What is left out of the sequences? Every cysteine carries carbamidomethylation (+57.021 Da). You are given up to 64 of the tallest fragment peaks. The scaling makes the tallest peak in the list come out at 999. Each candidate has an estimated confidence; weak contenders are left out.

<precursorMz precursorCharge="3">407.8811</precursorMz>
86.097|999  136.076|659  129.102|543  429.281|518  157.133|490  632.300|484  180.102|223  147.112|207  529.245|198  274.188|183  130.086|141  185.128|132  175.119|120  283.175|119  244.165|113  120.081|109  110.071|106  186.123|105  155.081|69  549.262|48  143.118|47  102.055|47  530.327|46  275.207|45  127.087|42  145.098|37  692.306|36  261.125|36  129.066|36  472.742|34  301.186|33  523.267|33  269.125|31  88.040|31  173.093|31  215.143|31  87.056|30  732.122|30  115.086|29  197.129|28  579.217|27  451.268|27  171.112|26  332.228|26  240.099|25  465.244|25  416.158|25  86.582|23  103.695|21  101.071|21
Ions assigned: 86.097 immonium L/I, 87.056 immonium N, 127.087 int. GP-CO, 129.102 y1-H2O, 130.086 y1-NH3, 136.076 immonium Y, 147.112 y1, 155.081 int. GP, 186.123 int. GK, 197.129 b2-CH4SO, 215.143 y4++, 261.125 b2, 269.125 int. GPN, 275.207 y2, 283.175 int. PGK, 332.228 y3, 416.158 int. M[+15.9949]GPN, 429.281 y4, 465.244 b5-CH4SO, 472.742 y9-NH3++, 529.245 b5, 530.327 y5, 692.306 b6
Assignment: IM[+15.9949]GPNYTPGKK, 99%
PTMs: oxidation on M2
Monoisotopic mass: 1220.6223 Da
Error: -0.7 ppm
Explained intensity: 61%
Bond coverage: 7 of 10
Protein: Elongation factor 2 (EEF2, P13639)
Protein's organism: Homo sapiens
Neutral mass: 1220.621 Da
Stretches of unproven order: I1-M2, G3-N5

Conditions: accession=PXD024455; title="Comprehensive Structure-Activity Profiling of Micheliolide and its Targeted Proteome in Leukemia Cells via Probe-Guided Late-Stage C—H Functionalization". The sample derives from Homo sapiens. Recorded for this sample: strain: M9-ENL1; material: cell lysate; extract: neutravidin pull-down with biotinylated micheliolide probe. Proteolysis: trypsin. Instrument: Q Exactive Plus (fragmentation by HCD).